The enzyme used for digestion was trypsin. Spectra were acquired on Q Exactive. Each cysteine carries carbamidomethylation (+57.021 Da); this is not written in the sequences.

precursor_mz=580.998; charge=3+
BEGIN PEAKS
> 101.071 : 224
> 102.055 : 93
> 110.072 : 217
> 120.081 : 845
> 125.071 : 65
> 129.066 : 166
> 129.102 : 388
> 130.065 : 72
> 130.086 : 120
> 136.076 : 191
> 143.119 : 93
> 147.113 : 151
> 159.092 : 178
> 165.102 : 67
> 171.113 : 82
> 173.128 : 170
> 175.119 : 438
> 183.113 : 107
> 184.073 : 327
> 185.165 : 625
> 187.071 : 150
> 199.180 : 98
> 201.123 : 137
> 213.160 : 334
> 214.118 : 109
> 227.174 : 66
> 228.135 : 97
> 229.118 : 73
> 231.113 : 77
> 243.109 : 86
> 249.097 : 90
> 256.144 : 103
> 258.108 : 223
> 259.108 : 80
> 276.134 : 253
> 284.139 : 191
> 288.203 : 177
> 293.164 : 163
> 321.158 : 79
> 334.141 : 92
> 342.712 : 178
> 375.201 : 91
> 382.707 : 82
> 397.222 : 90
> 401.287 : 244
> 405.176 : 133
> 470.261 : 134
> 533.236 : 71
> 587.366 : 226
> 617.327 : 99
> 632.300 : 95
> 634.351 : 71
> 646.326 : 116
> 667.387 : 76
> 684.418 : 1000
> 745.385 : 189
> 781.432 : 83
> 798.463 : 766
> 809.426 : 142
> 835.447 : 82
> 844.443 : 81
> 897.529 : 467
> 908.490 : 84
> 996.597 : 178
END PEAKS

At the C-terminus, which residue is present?
Residue: arginine (R).

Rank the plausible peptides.
VLAGEFQVVNPWLLR
Probability correct: 99%

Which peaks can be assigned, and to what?
101.071 [immonium Q], 102.055 [immonium E], 120.081 [immonium F], 129.066 [int(AG)], 159.092 [immonium W], 175.119 [y_1], 185.165 [a_2], 187.071 [int(GE)], 199.180 [int(LL-28)], 213.160 [b_2], 214.118 [int(VN)], 227.174 [int(LL)], 228.135 [int(QV)], 256.144 [int(PW-28)], 258.108 [int(AGE)], 276.134 [int(FQ)], 284.139 [int(PW)], 288.203 [y_2], 334.141 [int(GEF)], 342.712 [y_5(2+)], 375.201 [int(FQV)], 397.222 [int(PWL)], 401.287 [y_3], 405.176 [int(EFQ)], 470.261 [b_5], 587.366 [y_4], 617.327 [b_6], 667.387 [y_5-17], 684.418 [y_5], 745.385 [b_7], 781.432 [y_6-17], 798.463 [y_6], 897.529 [y_7], 996.597 [y_8]

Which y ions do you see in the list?
y1, y2, y3, y4, y5, y6, y7 and y8.

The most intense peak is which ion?
m/z 684.418 represents y_5, namely the last 5 residues (PWLLR), charge 1+.